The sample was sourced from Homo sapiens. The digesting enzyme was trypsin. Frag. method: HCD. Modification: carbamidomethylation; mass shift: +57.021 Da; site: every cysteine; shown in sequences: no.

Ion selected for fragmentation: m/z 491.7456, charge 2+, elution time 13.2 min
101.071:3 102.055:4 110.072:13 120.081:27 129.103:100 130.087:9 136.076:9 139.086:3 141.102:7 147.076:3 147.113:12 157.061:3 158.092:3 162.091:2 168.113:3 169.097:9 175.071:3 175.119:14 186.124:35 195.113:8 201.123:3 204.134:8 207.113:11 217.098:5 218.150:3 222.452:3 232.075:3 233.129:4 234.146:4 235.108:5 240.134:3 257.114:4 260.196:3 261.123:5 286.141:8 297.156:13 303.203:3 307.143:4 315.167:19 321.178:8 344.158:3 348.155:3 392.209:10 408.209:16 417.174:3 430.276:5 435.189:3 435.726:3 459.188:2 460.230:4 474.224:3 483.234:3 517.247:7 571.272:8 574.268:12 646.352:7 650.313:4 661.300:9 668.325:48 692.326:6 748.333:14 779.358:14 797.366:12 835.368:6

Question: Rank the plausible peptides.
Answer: GKEPYSSSK
Estimated confidence: near certain

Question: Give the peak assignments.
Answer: {"y1": 147.113, "y2": 234.146, "y3": 321.178, "y4": 408.209, "y5": 571.272, "y5^2+": 286.141, "y6": 668.325, "y7": 797.366, "b2": 186.124, "b3": 315.167, "y1-H2O": 129.103, "y1-NH3": 130.087, "y6-H2O": 650.313, "y7-H2O": 779.358, "b2-H2O": 168.113, "b2-NH3": 169.097, "b3-H2O": 297.156, "precursor-NH3^2+": 483.234, "internal-PYS": 348.155, "internal-PYSS": 435.189, "E immonium": 102.055, "Y immonium": 136.076}